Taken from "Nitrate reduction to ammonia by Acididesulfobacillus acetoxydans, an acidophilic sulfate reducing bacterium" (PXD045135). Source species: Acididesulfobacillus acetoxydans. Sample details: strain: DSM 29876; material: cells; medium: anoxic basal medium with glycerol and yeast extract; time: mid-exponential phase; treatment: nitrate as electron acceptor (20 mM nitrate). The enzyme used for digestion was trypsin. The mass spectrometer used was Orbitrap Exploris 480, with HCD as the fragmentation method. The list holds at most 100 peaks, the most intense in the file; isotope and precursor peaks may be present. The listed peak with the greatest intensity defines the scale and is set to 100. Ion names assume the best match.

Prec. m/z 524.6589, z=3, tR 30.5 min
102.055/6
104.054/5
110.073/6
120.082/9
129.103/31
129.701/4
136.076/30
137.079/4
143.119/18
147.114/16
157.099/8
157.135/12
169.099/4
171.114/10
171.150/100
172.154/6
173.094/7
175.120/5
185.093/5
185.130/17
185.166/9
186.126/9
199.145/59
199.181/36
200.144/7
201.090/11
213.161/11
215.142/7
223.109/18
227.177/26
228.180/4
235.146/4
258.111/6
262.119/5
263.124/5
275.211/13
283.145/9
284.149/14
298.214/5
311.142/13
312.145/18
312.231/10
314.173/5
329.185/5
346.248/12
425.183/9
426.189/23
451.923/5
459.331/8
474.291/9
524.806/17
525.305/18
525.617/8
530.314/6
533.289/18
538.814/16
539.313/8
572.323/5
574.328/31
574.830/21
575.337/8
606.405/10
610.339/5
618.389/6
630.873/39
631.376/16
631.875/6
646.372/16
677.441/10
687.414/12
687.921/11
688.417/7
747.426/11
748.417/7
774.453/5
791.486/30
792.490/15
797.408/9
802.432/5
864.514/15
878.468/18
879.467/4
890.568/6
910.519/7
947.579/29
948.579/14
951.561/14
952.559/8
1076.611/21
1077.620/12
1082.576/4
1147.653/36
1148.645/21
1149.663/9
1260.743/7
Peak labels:
- y1 +K, 147.114
- y2 +K, 275.211
- y3 +A, 346.248
- y4 +I, 459.331
- y5 +F, 606.405
- y6 +A, 677.441
- y7 +N, 791.486
- y9 +GV, 947.579
- y9^2+, 474.291
- y10 +E, 1076.611
- y10^2+, 538.814
- y11 +A, 1147.653
- y11^2+, 574.328
- y12 +L, 1260.743
- y12^2+, 630.873
- y13^2+ +I, 687.414
- b2 +VV, 199.145
- b3 +I, 312.231
- y1-H2O, 129.103
- y7-NH3, 774.453
- a2, 171.150
- GV internal, 157.099
- LA-CO internal, 157.135
- AE-CO internal, 173.094
- LA internal, 185.130
- VI-CO internal, 185.166
- IL-CO internal, 199.181
- AE internal, 201.090
- VI internal, 213.161
- IL internal, 227.177
- AEG internal, 258.111
- ILA internal, 298.214
- LAE internal, 314.173
- immonium E, 102.055
- immonium F, 120.082
- a2 iso1, 172.154
- IL internal iso1, 228.180
- y10^2+ iso1, 539.313
- y11^2+ iso1, 574.830
- y11^2+ iso2, 575.337
- y12^2+ iso1, 631.376
- y12^2+ iso2, 631.875
- y13^2+ iso1, 687.921
- y13^2+ iso2, 688.417
- y7 iso1, 792.490
- y9 iso1, 948.579
- y10 iso1, 1077.620
Best candidate: VVILAEGVNAFIAKK
Chance of being right: 0.99
Could also be: none close
Mods: none | Molecular formula: C74H126N18O19 | Calculated mass: 1570.9447 Da | Precursor mass error: +6.5 ppm | Intensity explained: 63% | Cleavages seen: 12 of 14 | From protein: Protein FixC (DEACI_2543, A0A8S0VXG4) | Measured neutral mass: 1570.955 Da
Likely interfering peptide: AVMTLLMGGR (2+), giving b2 171.114, y1 175.120, y5 533.289, y6 646.372, y7 747.426, y8 878.468